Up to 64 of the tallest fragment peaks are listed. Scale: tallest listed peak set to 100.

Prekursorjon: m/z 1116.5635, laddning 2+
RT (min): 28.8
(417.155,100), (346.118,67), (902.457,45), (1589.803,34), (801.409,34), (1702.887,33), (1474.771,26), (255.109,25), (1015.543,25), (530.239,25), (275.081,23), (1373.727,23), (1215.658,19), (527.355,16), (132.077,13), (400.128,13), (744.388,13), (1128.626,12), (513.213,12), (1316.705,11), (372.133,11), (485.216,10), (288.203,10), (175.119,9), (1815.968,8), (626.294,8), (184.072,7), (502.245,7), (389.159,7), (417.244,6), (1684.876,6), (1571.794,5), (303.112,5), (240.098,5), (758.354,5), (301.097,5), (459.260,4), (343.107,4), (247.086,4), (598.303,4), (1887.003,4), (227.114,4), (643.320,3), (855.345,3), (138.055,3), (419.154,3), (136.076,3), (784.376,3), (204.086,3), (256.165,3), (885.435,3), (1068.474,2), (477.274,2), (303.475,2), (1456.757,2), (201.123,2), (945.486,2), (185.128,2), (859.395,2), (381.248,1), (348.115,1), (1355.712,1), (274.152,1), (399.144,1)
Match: [+57.0215]-GC[+57.0215]AAILDTGTSLITGPTEEIR
Confidence: 0.80
Not ruled out: nothing close
Observed mass: 2231.112 Da
Assigned peaks: b4 417.155, b3 346.118, y8 902.457, y15 1589.803, y7 801.409, y16 1702.887, y14 1474.771, y9 1015.543, b5 530.239, b2 275.081, y13 1373.727, y11 1215.658, y6 744.388, y10 1128.626, y12 1316.705, y2 288.203, y1 175.119, y17 1815.968, a5 502.245, a4 389.159, y3 417.244, y16-H2O 1684.876, y15-H2O 1571.794, int(C[+57.0215]AA) 303.112, b7 758.354, a2 247.086, y18 1887.003, b6 643.320, y7-NH3 784.376, int(AAI) 256.165, y8-NH3 885.435, y14-H2O 1456.757, int(SL) 201.123, int(AI) 185.128, b8 859.395, y13-H2O 1355.712, b4-H2O 399.144

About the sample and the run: Sample source (organism): Homo sapiens. Conditions of this sample: material: sputum. Protein cleavage by trypsin. Mass spectrometer: Q Exactive HF.